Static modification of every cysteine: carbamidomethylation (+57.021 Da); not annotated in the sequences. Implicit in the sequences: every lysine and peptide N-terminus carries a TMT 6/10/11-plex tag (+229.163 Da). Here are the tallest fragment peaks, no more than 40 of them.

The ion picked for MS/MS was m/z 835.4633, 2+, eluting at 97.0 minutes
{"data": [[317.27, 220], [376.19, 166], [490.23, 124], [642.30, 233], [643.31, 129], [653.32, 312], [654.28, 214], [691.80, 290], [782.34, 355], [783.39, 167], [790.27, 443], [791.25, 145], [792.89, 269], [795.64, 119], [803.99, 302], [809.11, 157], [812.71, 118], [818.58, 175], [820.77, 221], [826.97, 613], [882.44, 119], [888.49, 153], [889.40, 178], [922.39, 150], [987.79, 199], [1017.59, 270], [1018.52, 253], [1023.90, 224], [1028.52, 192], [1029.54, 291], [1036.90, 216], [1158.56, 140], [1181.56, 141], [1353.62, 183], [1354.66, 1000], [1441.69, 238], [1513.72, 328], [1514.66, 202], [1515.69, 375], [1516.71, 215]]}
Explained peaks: b1 at 317.27, y1 at 376.19, y2 at 490.23, b4 at 642.30, b4 M+1 at 643.31, y3 at 653.32, y4 at 782.34, y4 M+1 at 783.39, b6 at 888.49, b7 at 1017.59, y6 at 1028.52, y9 at 1353.62
First choice: SPVEFVEYNK
Confidence: near certain, 99%
Mods: only the fixed ones; Elemental formula: C72[13C]8H122N14[15N]2O22; Monoisotopic mass: 1668.9129 Da; Precursor error: -0.5 ppm; Share of listed intensity explained: 25%; Bonds covered: 6 of 9; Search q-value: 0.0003; Species: Homo sapiens

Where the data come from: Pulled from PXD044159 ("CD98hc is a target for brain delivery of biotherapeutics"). In terms of species, the sample is from Homo sapiens. Digestion of the proteins employed trypsin. Peptides were fragmented with CID and the spectra were recorded on Orbitrap Fusion. Low-resolution MS/MS; allow 0.5 m/z on fragment masses.